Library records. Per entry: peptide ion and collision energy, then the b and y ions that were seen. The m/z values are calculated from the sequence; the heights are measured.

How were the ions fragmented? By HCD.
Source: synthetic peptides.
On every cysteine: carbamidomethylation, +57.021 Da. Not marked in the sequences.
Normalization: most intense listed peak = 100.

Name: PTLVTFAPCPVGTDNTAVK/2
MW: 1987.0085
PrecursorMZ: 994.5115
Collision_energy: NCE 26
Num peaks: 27
147.1128 2 y1
199.1077 3 b2
246.1812 2 y2
312.1918 13 b3
317.2183 2 y3
411.2602 20 b4
512.3079 11 b5
532.3090 6 y5
629.8085 2 y12++
647.3359 2 y6
659.3763 15 b6
665.3270 2 y13++
730.4134 37 b7
805.4050 9 y8
827.4662 2 b8
838.9193 1 y16++
895.4613 1 y17++
987.4968 4 b9
1001.5262 13 y10
1161.5569 4 y11
1183.6180 4 b11
1240.6394 2 b12
1258.6096 100 y12
1329.6467 28 y13
1476.7151 11 y14
1577.7628 12 y15
1676.8312 2 y16

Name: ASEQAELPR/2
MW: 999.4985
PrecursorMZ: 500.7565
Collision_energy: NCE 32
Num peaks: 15
159.0764 15 b2
175.1190 9 y1
272.1717 55 y2
288.1190 4 b3
293.1714 1 y5++
357.2007 2 y6++
385.2558 41 y3
416.1776 5 b4
487.2147 3 b5
514.2984 51 y4
585.3355 100 y5
616.2573 1 b6
713.3940 55 y6
842.4366 25 y7
929.4687 5 y8

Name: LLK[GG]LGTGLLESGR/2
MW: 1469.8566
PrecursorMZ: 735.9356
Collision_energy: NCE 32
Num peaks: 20
175.1190 3 y1
227.1754 4 b2
232.1404 3 y2
319.1725 11 y3
366.2060 2 y7++
448.2150 7 y4
469.3133 43 b3
561.2991 8 y5
582.3973 10 b4
622.8515 18 y11++
639.4188 1 b5
674.3832 7 y6
679.3936 5 y12++
731.4046 18 y7
740.4665 2 b6
797.4880 2 b7
832.4523 15 y8
889.4738 100 y9
1002.5579 80 y10
1244.6957 16 y11

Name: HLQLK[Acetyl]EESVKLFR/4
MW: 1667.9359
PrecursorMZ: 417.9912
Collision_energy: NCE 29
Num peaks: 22
175.1190 17 y1
190.1080 1 b3++
251.1503 83 b2
282.1868 11 y4++
322.1874 29 y2
331.7210 4 y5++
375.2371 30 y6++
379.2088 53 b3
393.2240 10 y9+++
430.9187 4 y10+++
435.2714 55 y3
439.7584 26 y7++
492.2929 55 b4
504.2797 100 y8++
563.3664 62 y4
589.3324 52 y9++
645.8745 5 y10++
662.4348 16 y5
749.4669 32 y6
791.4410 1 b6
878.5094 18 y7
1007.5520 10 y8

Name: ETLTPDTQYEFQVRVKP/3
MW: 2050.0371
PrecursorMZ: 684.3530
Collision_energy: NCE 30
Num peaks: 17
116.0706 10 y1
231.0975 11 b2
244.1656 6 y2
344.1816 5 b3
445.2293 6 b4
499.3351 6 y4
583.3218 3 y9++
598.4035 3 y5
697.8750 10 y11++
726.4621 4 y6
755.3884 10 y12++
803.9149 100 y13++
854.4387 21 y14++
873.5305 7 y7
910.9807 7 y15++
1002.5731 7 y8
1165.6365 7 y9

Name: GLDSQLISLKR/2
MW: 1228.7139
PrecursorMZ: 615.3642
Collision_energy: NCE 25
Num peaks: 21
171.1128 29 b2
175.1190 29 y1
286.1397 23 b3
303.2139 14 y2
373.1718 15 b4
416.2980 15 y3
429.2820 5 y7++
472.7980 92 y8++
501.2303 19 b5
503.3300 91 y4
530.3115 97 y9++
586.8535 13 y10++
614.3144 37 b6
616.4141 100 y5
727.3985 22 b7
729.4981 85 y6
814.4305 6 b8
857.5567 31 y7
927.5146 6 b9
944.5887 28 y8
1059.6157 45 y9

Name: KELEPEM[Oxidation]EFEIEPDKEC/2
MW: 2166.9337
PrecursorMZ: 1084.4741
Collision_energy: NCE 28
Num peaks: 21
179.0485 11 y1
258.1448 13 b2
371.2289 13 b3
436.1860 25 y3
500.2715 54 b4
551.2130 7 y4
648.2657 100 y5
726.3668 9 b6
777.3083 25 y6
834.8420 10 y13++
890.3924 12 y7
995.4535 29 b16++
1002.4448 5 b8
1149.5133 5 b9
1166.5034 8 y9
1278.5558 9 b10
1295.5460 4 y10
1391.6399 19 b11
1520.6825 37 b12
1668.6768 33 y13
1732.7622 4 b14

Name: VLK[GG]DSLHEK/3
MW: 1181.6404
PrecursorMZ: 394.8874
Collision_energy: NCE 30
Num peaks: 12
147.1128 53 y1
207.1108 18 y3++
213.1598 17 b2
276.1554 31 y2
307.1689 11 y5++
364.6823 7 y6++
413.2143 66 y3
485.7513 52 y7++
542.2933 48 y8++
613.3304 34 y5
728.3574 100 y6
970.4952 14 y7

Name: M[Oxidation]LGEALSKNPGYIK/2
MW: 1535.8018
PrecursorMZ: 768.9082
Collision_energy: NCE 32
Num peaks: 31
147.1128 30 y1
260.1969 37 y2
261.1267 68 b2
318.1482 30 b3
423.2602 8 y3
447.1908 25 b4
453.7558 1 y8++
480.2816 7 y4
480.7446 1 b9++
510.2979 2 y9++
518.2279 24 b5
545.8164 11 y10++
557.7817 7 b11++
577.3344 100 y5
610.3377 8 y11++
631.3120 13 b6
638.8484 40 y12++
691.3774 38 y6
695.3904 12 y13++
718.3440 6 b7
819.4723 24 y7
846.4390 7 b8
906.5043 82 y8
960.4819 16 b9
1019.5884 54 y9
1090.6255 53 y10
1114.5562 7 b11
1219.6681 13 y11
1276.6896 51 y12
1389.7737 4 y13
1390.7035 4 b13

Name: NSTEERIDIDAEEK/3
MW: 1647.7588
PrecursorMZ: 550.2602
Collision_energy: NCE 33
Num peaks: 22
147.1128 42 y1
202.0822 25 b2
203.1026 4 y3++
276.1554 49 y2
352.6767 4 y6++
405.1980 7 y3
432.1725 1 b4
473.2173 5 b8++
476.2351 43 y4
544.7828 17 y9++
587.2728 2 b10++
591.2620 39 y5
609.3041 64 y10++
673.8253 100 y11++
704.3461 35 y6
724.3492 93 y12++
767.8652 57 y13++
819.3730 13 y7
830.4003 2 b7
932.4571 5 y8
945.4272 5 b8
1173.5382 8 b10

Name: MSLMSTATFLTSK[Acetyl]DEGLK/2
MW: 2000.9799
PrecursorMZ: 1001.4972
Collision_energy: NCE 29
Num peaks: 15
147.1128 9 y1
219.0798 20 b2
317.2183 22 y3
332.1638 90 b3
446.2609 29 y4
561.2878 36 y5
731.3934 30 y6
818.4254 52 y7
919.4731 100 y8
1032.5571 69 y9
1179.6256 70 y10
1280.6732 80 y11
1351.7103 44 y12
1452.7581 25 y13
1539.7900 52 y14

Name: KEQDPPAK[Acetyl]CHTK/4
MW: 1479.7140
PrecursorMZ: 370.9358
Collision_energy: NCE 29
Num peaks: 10
147.1128 10 y1
248.1605 22 y2
386.2034 14 b3
393.7000 14 y6++
442.2263 100 y7++
490.7527 13 y8++
501.2303 100 b4
545.2501 12 y4
715.3556 25 y5
786.3927 38 y6